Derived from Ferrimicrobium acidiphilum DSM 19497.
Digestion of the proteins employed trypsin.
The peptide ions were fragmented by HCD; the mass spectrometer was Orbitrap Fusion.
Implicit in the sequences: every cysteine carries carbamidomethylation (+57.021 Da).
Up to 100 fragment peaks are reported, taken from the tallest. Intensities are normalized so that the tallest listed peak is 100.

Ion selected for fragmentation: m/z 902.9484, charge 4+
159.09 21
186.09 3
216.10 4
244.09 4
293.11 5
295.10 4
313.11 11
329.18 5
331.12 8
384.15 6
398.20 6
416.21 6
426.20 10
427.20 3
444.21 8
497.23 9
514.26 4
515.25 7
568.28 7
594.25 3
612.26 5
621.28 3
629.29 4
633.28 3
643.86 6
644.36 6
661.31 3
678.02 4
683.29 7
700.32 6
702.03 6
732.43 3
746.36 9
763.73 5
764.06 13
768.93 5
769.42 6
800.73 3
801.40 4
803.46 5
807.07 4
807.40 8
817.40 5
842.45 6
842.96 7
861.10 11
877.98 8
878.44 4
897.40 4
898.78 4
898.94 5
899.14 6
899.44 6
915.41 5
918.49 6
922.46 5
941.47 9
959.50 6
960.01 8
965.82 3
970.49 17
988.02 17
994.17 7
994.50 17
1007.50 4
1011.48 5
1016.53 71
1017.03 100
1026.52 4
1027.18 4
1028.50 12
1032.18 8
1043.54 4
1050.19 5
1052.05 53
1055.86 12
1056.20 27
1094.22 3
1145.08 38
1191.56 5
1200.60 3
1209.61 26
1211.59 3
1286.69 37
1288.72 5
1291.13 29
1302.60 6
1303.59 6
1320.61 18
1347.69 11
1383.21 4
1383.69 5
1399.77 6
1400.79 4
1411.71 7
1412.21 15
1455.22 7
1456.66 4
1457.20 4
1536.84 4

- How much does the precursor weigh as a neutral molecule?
  Result 3607.764 Da; calc: (m/z − 1.00728) × 4.

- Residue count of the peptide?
  It contains 36 residues.

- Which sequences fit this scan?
  #1 AN(deam)GSIANASGALYEWAGGYAFHLPTVADAGKIEASK: fairly confident, 90%

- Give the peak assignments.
  732.43 y7, 803.46 y8, 918.49 y9, 1286.69 y13, 643.86 y13²⁺, 1399.77 y14, 1536.84 y15, 768.93 y15²⁺, 842.45 y16²⁺, 877.98 y17²⁺, 959.50 y18²⁺, 988.02 y19²⁺, 1016.53 y20²⁺, 678.02 y20³⁺, 1052.05 y21²⁺, 1145.08 y22²⁺, 763.73 y22³⁺, 1209.61 y23²⁺, 1291.13 y24²⁺, 861.10 y24³⁺, 1347.69 y25²⁺, 898.78 y25³⁺, 1383.21 y26²⁺, 922.46 y26³⁺, 1411.71 y27²⁺, 941.47 y27³⁺, 1455.22 y28²⁺, 970.49 y28³⁺, 994.17 y29³⁺, 1032.18 y30³⁺, 1055.86 y31³⁺, 244.09 b3, 331.12 b4, 444.21 b5, 515.25 b6, 629.29 b7, 700.32 b8, 915.41 b11, 1028.50 b12, 1191.56 b13, 1320.61 b14, 416.21 y4-H2O, 1043.54 y21-NH3²⁺, 1200.60 y23-H2O²⁺, 313.11 b4-H2O, 426.20 b5-H2O, 497.23 b6-H2O, 612.26 b7-NH3, 683.29 b8-NH3, 897.40 b11-H2O, 1011.48 b12-NH3, 1302.60 b14-H2O, 1303.59 b14-NH3, 216.10 a3, 186.09 internal-AN, 293.11 internal-YE, 329.18 internal-GSIA, 159.09 imm. W, 644.36 y13²⁺ M+1, 764.06 y22³⁺ M+1, 842.96 y16²⁺ M+1, 994.50 y29³⁺ M+1, 1017.03 y20²⁺ M+1, 1056.20 y31³⁺ M+1, 1412.21 y27²⁺ M+1

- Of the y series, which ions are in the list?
  y7, y8, y9, y13, y14, y15, y16, y17, y18, y19, y20, y21, y22, y23, y24, y25, y26, y27, y28, y29, y30 and y31.

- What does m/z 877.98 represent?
  That peak, m/z 877.98, is y17²⁺: the last 17 residues (AFHLPTVADAGKIEASK), charge 2+.